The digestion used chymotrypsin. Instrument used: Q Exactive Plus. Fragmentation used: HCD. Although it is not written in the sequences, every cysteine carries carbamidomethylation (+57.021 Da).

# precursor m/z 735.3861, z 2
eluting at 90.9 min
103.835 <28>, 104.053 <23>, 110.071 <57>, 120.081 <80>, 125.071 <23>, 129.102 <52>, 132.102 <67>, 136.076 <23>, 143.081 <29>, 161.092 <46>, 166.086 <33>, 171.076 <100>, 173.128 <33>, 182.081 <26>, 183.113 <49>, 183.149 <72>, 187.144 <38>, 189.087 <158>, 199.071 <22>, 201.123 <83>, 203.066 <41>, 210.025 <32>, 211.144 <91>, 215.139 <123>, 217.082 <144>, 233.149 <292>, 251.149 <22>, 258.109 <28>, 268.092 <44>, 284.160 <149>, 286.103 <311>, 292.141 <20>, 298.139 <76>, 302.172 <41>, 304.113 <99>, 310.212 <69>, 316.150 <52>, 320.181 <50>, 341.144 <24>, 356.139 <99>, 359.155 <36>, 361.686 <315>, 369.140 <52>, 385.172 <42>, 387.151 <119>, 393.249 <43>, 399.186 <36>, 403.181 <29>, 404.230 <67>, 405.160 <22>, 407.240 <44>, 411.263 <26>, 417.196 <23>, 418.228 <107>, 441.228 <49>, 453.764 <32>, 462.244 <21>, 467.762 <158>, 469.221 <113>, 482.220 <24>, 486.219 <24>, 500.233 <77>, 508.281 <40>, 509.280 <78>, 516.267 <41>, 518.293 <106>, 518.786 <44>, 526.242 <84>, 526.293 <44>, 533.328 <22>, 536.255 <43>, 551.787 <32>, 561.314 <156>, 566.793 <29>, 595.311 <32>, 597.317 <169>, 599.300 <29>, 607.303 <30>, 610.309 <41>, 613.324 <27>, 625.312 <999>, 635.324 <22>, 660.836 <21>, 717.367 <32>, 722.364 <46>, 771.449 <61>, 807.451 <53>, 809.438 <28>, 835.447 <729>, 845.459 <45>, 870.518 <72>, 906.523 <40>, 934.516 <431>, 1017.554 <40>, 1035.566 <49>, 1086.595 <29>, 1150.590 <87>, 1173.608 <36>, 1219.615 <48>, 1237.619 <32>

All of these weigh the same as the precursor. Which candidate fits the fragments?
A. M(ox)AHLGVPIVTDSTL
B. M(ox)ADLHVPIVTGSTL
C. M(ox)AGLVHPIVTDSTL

(A)
Match counts for b and y ions: 19 for A, 5 for B and 17 for C.

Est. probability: 0.95
Marked peaks: {"625.31": "b6", "835.45": "b8", "934.52": "b9", "361.69": "b7++", "286.10": "internal TDS-H2O", "233.15": "y2", "597.32": "a6", "189.09": "internal ST", "467.76": "b9++", "561.31": "b6-CH4SO", "217.08": "internal TD", "215.14": "y2-H2O", "469.22": "b4", "418.23": "b8++", "171.08": "internal ST-H2O", "356.14": "b3", "304.11": "internal TDS", "211.14": "internal PI", "1150.59": "b11", "526.24": "b5", "201.12": "internal VT", "509.28": "b10-H2O++", "298.14": "internal VTD-H2O", "870.52": "b9-CH4SO", "183.15": "internal PI-CO", "310.21": "internal VPI", "132.10": "y1", "771.45": "b8-CH4SO", "110.07": "imm H", "807.45": "a8", "316.15": "internal VTD", "320.18": "y3", "1035.57": "b10", "441.23": "a4", "183.11": "internal VT-H2O", "1219.62": "b12-H2O", "161.09": "internal ST-CO", "722.36": "b7", "845.46": "y8", "407.24": "internal HLGV", "536.26": "y5", "610.31": "b12-H2O++", "203.07": "internal DS", "302.17": "y3-H2O", "1017.55": "b10-H2O", "906.52": "a9", "173.13": "internal VT-CO", "1237.62": "b12", "607.30": "b6-H2O", "566.79": "b11-H2O++", "403.18": "internal VTDS", "1086.60": "b11-CH4SO", "411.26": "internal PIVT", "417.20": "y4-H2O", "104.05": "imm M", "405.16": "internal TDST", "251.15": "internal HL", "199.07": "internal TD-H2O", "635.32": "y6", "462.24": "b5-CH4SO", "660.84": "b13-H2O++", "292.14": "b3-CH4SO"}